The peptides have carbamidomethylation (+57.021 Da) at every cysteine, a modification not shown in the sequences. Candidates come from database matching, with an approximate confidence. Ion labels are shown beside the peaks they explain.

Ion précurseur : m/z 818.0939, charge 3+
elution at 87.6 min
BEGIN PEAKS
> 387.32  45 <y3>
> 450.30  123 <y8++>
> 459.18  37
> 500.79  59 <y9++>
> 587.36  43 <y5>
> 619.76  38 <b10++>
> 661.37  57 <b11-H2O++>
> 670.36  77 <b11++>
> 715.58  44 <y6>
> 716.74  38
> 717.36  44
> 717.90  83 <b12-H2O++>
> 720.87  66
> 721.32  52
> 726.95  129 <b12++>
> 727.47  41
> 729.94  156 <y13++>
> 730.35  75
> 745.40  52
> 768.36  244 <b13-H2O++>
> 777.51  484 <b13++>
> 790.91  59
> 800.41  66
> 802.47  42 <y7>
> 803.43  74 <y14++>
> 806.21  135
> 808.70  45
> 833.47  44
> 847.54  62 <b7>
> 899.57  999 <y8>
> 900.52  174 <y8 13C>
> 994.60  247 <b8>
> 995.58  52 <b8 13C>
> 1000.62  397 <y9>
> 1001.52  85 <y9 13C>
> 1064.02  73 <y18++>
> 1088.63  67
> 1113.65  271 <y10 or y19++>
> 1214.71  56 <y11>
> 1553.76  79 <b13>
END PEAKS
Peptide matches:
#1 LLVDKYDM(ox)PM(ox)TLTPSQSIVLR (prob. 0.99)
Formula: C108H182N26O34S2 | Calculated monoisotopic mass: 2451.2753 Da | Precursor mass error: -6.3 ppm | Intensity explained: 84% | Backbone bonds with an ion: 11 of 20 | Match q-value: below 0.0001 | Protein match: Assimilatory sulfite reductase (ferredoxin) (AB1Y20_008650, A0AB34IV53) | Residues: 472-492 | Protein's organism: Prymnesium parvum | Neutral mass: 2451.260 Da | Order taken from the database: L1-V3, D4-D7, P9-M10, S17-I18, V19-R21

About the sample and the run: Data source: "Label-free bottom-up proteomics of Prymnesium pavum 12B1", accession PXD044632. In terms of species, the sample is from Prymnesium parvum. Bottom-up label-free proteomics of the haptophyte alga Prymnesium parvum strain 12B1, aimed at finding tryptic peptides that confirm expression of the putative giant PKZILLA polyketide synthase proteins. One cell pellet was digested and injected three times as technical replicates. Recorded for this sample: strain: 12B1; material: lyophilized cell pellet; extract: tryptic peptides (urea/SDS lysate). The proteins underwent trypsin digestion. Spectra from Orbitrap Fusion, fragmentation method CID. The fragment scans are low resolution (about ±0.5 m/z).